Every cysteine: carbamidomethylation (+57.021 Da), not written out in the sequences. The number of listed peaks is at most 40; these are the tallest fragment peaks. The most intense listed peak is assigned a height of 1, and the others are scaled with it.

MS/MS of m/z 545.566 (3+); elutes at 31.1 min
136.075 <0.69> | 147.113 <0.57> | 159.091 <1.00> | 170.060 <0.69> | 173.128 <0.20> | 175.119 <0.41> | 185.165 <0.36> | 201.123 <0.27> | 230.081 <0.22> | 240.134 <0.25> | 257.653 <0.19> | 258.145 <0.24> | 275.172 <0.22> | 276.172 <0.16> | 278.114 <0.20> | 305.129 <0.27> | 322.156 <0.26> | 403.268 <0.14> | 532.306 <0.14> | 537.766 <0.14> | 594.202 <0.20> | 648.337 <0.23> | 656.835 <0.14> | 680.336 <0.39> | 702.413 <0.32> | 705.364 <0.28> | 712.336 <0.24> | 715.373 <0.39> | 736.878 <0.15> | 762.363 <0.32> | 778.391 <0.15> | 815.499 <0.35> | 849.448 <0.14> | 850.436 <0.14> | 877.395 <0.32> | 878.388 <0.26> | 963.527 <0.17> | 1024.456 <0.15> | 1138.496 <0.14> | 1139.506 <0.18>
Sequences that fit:
1. WYM(ox)NFDDDEKQK: 99%
PTMs: oxidation on M3 | Bond coverage: 8 of 11 | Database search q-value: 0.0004 | Measured neutral mass: 1633.676 Da | Order taken from the database: W1-M3
Fragment matches:
immonium Y 136.075
y1 147.113
immonium W 159.091
y4-H2O²⁺ 257.653
y2-NH3 258.145
y2 275.172
a2 322.156
y3 403.268
y4 532.306
b4-NH3 594.202
y6 762.363
y7 877.395
y8 1024.456
y9 1138.496
y9+i 1139.506

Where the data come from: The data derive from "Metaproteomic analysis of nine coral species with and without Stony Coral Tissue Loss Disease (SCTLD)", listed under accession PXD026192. Experimental condition: organism: Dichocoenia stokesii; material: coral nubbin (tissue with skeleton). The digestion used trypsin. Acquisition was done on Orbitrap Fusion Lumos.